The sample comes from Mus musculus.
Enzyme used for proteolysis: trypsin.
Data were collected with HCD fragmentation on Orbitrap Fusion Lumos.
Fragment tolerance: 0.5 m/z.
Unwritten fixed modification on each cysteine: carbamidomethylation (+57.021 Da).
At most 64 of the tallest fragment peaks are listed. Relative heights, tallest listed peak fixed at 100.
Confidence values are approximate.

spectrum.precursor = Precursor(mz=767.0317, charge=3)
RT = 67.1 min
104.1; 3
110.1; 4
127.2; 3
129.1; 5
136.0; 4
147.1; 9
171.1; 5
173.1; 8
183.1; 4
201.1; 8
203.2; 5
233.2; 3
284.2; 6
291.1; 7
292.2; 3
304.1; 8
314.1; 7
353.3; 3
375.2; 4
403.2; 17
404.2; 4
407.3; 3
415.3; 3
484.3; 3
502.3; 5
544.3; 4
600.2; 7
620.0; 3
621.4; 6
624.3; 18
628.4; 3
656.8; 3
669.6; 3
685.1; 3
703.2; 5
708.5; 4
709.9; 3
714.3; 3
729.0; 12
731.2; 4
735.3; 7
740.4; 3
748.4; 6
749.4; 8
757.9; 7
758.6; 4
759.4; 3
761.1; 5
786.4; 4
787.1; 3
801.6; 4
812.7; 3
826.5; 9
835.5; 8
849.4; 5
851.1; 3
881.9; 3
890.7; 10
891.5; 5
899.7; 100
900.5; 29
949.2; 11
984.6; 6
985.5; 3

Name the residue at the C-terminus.
Lysine (K).

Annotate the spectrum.
imm(M) 104.1, imm(H) 110.1, y1 147.1, a2 173.1, b2 201.1, y2 284.2, a3 304.1, b4 403.2, b4 13C 404.2, b5-H2O 484.3, b5 502.3, b11²⁺ 621.4, y12²⁺ 729.0, y6 740.4, y13²⁺ 786.4, y14²⁺ 851.1, y15-H2O²⁺ or y15-NH3²⁺ 890.7, y15²⁺ 899.7, y16²⁺ 949.2, y17²⁺ 984.6

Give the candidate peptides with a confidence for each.
VTMAVPEDLREACSNENVHK (0.99)

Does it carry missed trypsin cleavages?
1 in total, after R10.